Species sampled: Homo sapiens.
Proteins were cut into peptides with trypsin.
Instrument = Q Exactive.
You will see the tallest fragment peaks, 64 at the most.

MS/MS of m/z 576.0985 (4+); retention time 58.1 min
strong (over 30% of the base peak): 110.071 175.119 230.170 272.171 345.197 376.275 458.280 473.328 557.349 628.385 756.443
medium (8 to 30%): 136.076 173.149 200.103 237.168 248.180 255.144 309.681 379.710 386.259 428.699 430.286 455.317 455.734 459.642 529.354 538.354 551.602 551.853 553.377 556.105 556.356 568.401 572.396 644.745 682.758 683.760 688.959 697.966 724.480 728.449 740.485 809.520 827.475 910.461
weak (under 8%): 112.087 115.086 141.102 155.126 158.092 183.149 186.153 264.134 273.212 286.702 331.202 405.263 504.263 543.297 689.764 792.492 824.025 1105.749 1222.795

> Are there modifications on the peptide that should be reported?
Yes, a TMT 6/10/11-plex tag on the N-terminus, a TMT 6/10/11-plex tag on K9, a TMT 6/10/11-plex tag on K11 and phosphorylation on T12.

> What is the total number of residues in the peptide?
It contains 14 residues.

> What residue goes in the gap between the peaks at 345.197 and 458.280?
Gap: 113.083 | Match: leucine or isoleucine (L/I) | Residue mass: 113.084

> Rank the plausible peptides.
1) [TMT6plex]-DLVAQAPLK[TMT6plex]PK[TMT6plex]T[Phospho]PR 99%

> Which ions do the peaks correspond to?
112.087 imm R-NH3, 158.092 y1-NH3, 175.119 y1, 200.103 int. AQ, 230.170 whole tag, 255.144 y2-NH3, 272.171 y2, 345.197 b1, 405.263 y5-H3PO4^2, 430.286 a2, 455.317 int. K[TMT6plex]P, 458.280 b2, 529.354 a3, 551.602 prec-H3PO4^4, 551.853 prec-H3PO4^4 M+1, 557.349 b3, 568.401 int. PLK[TMT6plex], 628.385 b4, 688.959 y8-H3PO4^2, 724.480 y9-H3PO4^2, 728.449 a5, 756.443 b5, 809.520 y5-H3PO4, 824.025 y11-H3PO4^2, 827.475 b6

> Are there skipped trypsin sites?
No cut occurred after K11, so the count is 1.

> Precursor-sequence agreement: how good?
The theoretical m/z is 576.0970, which gives an error of +2.6 ppm.

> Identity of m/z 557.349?
m/z: 557.349 | Ion: b3 | Description: the first 3 residues (DLV), charge 1+